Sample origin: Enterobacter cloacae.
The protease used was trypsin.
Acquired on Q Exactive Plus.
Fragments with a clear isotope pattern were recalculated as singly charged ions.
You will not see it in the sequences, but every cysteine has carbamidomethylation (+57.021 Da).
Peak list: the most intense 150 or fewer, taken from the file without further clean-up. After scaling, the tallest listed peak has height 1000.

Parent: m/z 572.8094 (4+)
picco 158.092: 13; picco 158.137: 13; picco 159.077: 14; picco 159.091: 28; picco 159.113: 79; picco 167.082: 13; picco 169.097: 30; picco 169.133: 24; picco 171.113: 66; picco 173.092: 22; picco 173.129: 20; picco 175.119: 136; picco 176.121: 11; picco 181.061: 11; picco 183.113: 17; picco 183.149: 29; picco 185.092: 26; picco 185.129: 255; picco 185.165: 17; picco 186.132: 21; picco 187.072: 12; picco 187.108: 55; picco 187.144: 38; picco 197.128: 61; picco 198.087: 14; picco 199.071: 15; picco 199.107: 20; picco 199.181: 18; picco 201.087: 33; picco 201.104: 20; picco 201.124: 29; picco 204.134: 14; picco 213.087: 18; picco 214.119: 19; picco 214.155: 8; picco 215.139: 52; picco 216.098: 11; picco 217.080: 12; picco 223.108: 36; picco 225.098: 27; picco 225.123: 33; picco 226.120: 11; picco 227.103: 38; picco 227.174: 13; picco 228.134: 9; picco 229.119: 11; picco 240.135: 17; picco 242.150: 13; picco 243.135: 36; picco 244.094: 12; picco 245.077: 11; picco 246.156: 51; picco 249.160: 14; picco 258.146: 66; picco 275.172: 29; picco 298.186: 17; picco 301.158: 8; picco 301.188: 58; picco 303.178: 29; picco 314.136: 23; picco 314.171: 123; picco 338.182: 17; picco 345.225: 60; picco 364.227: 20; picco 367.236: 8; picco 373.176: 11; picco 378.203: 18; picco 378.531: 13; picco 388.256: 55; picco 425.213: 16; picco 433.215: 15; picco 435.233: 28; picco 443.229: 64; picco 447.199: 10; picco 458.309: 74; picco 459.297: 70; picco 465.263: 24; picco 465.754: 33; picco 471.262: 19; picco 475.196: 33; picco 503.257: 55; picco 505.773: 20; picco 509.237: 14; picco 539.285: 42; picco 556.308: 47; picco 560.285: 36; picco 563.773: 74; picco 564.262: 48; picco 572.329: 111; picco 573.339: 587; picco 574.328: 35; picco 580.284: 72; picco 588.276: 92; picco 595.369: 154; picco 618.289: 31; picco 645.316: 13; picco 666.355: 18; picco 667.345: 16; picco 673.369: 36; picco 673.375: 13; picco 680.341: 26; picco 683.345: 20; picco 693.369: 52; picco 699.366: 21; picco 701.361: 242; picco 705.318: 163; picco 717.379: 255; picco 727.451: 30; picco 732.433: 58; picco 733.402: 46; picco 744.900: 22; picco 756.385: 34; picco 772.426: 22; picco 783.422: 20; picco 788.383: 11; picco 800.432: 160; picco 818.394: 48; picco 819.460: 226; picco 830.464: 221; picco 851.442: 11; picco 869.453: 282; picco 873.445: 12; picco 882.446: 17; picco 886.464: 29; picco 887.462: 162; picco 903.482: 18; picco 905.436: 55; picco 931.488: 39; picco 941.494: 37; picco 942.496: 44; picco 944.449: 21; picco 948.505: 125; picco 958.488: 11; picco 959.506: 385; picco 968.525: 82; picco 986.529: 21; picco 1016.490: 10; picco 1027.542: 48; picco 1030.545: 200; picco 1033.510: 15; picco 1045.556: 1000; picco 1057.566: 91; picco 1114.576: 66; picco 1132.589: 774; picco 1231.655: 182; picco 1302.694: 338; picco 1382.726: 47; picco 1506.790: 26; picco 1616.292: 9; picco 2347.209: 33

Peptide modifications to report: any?
Modifications to report: none.

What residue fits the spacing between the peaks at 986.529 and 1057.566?
The gap is 71.037, which matches alanine (A), residue mass 71.037.

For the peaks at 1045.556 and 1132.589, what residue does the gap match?
Difference 87.033, in line with serine (S) (residue mass 87.032).

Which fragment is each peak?
175.119 -> y1; 246.156 -> y2; 345.225 -> y3; 458.309 -> y4; 595.369 -> y5; 298.186 -> y5^2; 732.433 -> y6; 819.460 -> y7; 948.505 -> y8; 1045.556 -> y9; 1132.589 -> y10; 378.203 -> y10^3; 1231.655 -> y11; 1302.694 -> y12; 744.900 -> y14^2; 475.196 -> b4; 588.276 -> b5; 701.361 -> b6; 800.432 -> b7; 887.462 -> b8; 986.529 -> b9; 1057.566 -> b10; 158.092 -> y1-NH3; 465.754 -> y8-H2O^2; 1027.542 -> y9-H2O; 1114.576 -> y10-H2O; 869.453 -> b8-H2O; 435.233 -> b8-H2O^2; 968.525 -> b9-H2O; 223.108 -> a2; 447.199 -> a4; 560.285 -> a5; 673.369 -> a6; 159.113 -> int VS-CO; 167.082 -> int SP-H2O; 169.097 -> int VS-H2O; 171.113 -> int VA; 185.092 -> int SP; 187.108 -> int VS; 199.071 -> int ES-H2O; 199.107 -> int PE-CO; 199.181 -> int LL-CO; 217.080 -> int ES; 225.098 -> int SH; 227.103 -> int PE; 227.174 -> int LL; 240.135 -> int SVA-H2O; 258.146 -> int SVA; 314.136 -> int SPE; 338.182 -> int SHL; 176.121 -> y1+i

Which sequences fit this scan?
1) SYSHLLVSVAVSPESHHLVAR | 0.99

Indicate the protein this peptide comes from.
Universal stress protein (DA103_05005, A0A2T4Y2V5), residues 2 to 22; it is shared, with other genes numbering 1.